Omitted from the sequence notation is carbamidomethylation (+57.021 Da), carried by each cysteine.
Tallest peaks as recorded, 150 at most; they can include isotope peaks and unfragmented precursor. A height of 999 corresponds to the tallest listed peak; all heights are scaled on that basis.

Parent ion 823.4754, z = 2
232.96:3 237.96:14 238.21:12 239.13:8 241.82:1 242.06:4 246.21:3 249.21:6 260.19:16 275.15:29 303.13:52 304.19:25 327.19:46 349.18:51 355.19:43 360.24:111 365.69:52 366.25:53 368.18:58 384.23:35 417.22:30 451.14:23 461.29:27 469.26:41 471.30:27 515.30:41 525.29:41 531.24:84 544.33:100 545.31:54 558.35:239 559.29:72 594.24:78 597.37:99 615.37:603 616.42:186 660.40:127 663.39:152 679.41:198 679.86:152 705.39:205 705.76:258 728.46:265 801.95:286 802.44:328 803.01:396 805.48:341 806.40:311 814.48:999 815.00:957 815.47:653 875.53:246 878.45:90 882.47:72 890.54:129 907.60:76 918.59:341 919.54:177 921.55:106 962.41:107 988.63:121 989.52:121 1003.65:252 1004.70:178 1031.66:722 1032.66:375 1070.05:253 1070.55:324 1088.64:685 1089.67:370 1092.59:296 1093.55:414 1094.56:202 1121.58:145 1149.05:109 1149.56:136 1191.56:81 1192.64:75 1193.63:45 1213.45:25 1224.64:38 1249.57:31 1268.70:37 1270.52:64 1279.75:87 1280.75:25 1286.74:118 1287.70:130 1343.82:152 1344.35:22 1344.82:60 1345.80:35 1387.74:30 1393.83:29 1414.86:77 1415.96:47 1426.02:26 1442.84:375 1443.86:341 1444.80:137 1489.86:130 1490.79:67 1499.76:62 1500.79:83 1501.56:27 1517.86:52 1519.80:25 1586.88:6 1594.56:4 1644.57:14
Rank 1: RPIGSFLFLGPTGVGK (0.99)
PTMs: none
Chemical formula: C78H124N20O19
Calculated mass: 1644.9352 Da
Intensity explained: 48%
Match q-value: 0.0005
Protein's organism: Acidithiobacillus caldus
Precursor neutral mass: 1644.936 Da
Order taken from the database: P2-I3, G4-F6
Interpreted peaks: 303.13 (y3) | 349.18 (b3-H2O) | 360.24 (y4) | 461.29 (y5) | 558.35 (y6) | 559.29 (y6 isotope) | 597.37 (y7-H2O) | 615.37 (y7) | 616.42 (y7 isotope) | 728.46 (y8) | 814.48 (prec-H2O^2+) | 875.53 (y9) | 890.54 (a8) | 918.59 (b8) | 919.54 (b8 isotope) | 988.63 (y10) | 1003.65 (a9) | 1031.66 (b9) | 1032.66 (b9 isotope) | 1070.55 (b10-H2O) | 1088.64 (b10) | 1089.67 (b10 isotope) | 1268.70 (b12-H2O) | 1279.75 (y13) | 1280.75 (y13 isotope) | 1286.74 (b12) | 1343.82 (b13) | 1414.86 (a14) | 1442.84 (b14) | 1443.86 (b14 isotope) | 1489.86 (y15) | 1490.79 (y15 isotope) | 1499.76 (b15)

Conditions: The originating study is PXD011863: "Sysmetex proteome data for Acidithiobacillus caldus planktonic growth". Species of origin: Acidithiobacillus caldus. Part of a biomining project studying planktonic and mineral-attached (biofilm) cells of acidophilic bacteria during chalcopyrite bioleaching, alone or in combinations and inoculation orders. This dataset holds proteomes of planktonic Acidithiobacillus caldus cells. Experimental condition: material: planktonic cells. The sample was digested using trypsin. Instrument | LTQ Orbitrap Elite. Fragment tolerance: 0.5 m/z.